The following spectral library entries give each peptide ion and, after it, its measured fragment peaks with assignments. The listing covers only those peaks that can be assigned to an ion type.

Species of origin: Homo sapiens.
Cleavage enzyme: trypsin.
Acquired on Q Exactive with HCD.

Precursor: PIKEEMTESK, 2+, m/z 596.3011
129.103 99 y1-H2O
130.087 19 y1-NH3
147.113 36 y1
183.150 100 a2
211.145 34 b2
234.145 35 y2
491.233 36 y8^2
724.321 18 y6
853.363 49 y7
981.458 86 y8
How sure: confident